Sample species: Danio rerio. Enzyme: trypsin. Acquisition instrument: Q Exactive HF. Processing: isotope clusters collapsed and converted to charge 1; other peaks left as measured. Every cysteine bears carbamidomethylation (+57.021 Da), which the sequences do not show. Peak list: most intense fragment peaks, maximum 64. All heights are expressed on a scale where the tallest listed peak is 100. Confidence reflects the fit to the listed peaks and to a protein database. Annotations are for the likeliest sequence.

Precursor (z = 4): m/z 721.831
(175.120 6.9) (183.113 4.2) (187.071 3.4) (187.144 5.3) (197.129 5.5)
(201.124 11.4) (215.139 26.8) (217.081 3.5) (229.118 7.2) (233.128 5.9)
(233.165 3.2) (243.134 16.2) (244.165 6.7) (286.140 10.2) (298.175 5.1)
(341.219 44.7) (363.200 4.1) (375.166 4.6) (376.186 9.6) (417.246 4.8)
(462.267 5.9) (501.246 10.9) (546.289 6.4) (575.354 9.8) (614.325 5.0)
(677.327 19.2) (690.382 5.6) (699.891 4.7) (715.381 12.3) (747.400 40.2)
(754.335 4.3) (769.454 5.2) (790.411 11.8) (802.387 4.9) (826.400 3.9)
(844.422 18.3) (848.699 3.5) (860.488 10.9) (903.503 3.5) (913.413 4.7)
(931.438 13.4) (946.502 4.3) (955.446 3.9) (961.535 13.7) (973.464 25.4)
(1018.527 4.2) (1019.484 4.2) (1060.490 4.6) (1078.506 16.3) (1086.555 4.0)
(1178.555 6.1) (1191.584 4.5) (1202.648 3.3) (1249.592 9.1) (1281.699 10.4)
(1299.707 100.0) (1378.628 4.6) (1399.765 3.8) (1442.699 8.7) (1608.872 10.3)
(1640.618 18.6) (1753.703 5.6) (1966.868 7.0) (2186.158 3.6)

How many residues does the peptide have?
A total of 24 residues.

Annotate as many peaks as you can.
215.139 [a2], 677.327 [y5], 243.134 [b2], 790.411 [y6], 501.246 [y8-NH3^2], 1249.592 [y10], 1966.868 [y16], 175.120 [y1], 546.289 [y4], 1178.555 [y9], 417.246 [y3], 375.166 [int(PYN)], 1378.628 [y11], 1018.527 [y8], 903.503 [y7]

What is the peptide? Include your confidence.
EIVPYNMAHNAEHEACDLLMEIER (99%)

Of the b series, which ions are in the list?
b2.

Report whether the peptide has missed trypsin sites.
No missed sites.

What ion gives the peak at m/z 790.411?
Peak m/z 790.411 -> y6: the last 6 residues (LMEIER), charge 1+.